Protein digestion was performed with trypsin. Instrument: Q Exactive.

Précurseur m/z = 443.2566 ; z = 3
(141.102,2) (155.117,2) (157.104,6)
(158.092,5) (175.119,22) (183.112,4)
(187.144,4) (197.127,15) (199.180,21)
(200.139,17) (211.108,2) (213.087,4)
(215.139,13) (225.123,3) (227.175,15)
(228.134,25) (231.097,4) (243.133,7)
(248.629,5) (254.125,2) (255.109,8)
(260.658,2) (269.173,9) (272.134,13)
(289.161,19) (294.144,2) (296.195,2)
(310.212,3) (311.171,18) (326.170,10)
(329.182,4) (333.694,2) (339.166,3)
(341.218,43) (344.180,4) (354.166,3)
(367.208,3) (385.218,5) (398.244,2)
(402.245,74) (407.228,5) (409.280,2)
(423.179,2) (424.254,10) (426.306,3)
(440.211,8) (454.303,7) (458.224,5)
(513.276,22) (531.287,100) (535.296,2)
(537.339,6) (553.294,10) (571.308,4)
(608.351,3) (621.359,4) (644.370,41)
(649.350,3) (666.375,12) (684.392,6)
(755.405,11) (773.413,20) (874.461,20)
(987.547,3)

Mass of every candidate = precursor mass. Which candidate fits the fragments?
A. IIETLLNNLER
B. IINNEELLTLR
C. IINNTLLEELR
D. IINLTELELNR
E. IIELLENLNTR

D, i.e. IINLTELELNR. Looking at matched b and y ions, we get 3 for A, 4 for B, 4 for C, 12 for D and 2 for E.

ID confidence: 0.99
Marked peaks: 175.119 [y1] | 289.161 [y2] | 402.245 [y3] | 531.287 [y4] | 644.370 [y5] | 773.413 [y6] | 874.461 [y7] | 987.547 [y8] | 227.175 [b2] | 341.218 [b3] | 454.303 [b4] | 684.392 [b6] | 158.092 [y1-17] | 272.134 [y2-17] | 385.218 [y3-17] | 513.276 [y4-18] | 755.405 [y6-18] | 537.339 [b5-18] | 666.375 [b6-18] | 199.180 [a2] | 426.306 [a4] | 187.144 [int LT-28] | 197.127 [int LT-18] | 200.139 [int IN-28] | 213.087 [int TE-18] | 215.139 [int LT] | 225.123 [int EL-18] | 228.134 [int IN] | 231.097 [int TE] | 243.133 [int EL] | 311.171 [int NLT-18] | 326.170 [int LTE-18] | 329.182 [int NLT] | 344.180 [int LTE] | 458.224 [int NLTE]